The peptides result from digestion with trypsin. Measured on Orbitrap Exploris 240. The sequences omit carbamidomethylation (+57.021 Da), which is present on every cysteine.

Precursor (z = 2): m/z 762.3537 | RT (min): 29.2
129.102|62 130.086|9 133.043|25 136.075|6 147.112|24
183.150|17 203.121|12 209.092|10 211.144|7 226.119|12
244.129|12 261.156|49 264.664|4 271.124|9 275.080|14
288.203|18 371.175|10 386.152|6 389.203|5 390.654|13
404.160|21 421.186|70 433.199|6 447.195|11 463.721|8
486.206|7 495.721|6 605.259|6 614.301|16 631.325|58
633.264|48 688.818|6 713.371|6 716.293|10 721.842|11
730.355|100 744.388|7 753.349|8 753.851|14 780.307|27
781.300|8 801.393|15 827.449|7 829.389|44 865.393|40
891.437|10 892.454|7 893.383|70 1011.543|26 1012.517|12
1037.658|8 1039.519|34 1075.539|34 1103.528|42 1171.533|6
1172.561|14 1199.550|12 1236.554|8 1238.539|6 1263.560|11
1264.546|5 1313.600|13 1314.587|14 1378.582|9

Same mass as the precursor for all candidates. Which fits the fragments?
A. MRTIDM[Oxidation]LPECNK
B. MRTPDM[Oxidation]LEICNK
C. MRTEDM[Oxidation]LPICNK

Answer: C

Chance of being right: 99%
Assignments: 730.355 [parent-CH4SO^2]; 893.383 [b7]; 421.186 [y3]; 129.102 [y1-H2O]; 631.325 [y5]; 261.156 [y2]; 633.264 [b5]; 829.389 [b7-CH4SO]; 1103.528 [b9]; 865.393 [a7]; 1039.519 [b9-CH4SO]; 780.307 [b6]; 133.043 [imm C(cam)]; 147.112 [y1]; 404.160 [y3-NH3]; 183.150 [int LP-CO]; 614.301 [y5-NH3]; 275.080 [int CN]; 1172.561 [y10-CH4SO]; 753.851 [parent-NH3^2]; 1313.600 [b11-CH4SO]; 390.654 [b6^2]; 1199.550 [b10-CH4SO]; 244.129 [y2-NH3]; 447.195 [b7^2]; 1263.560 [b10]; 371.175 [int PIC]; 891.437 [y7]; 130.086 [y1-NH3]; 271.124 [b2-NH3]; 753.349 [parent-H2O^2]; 1236.554 [y10]; 827.449 [y7-CH4SO]; 211.144 [int LP]; 495.721 [b8^2]; 389.203 [b3]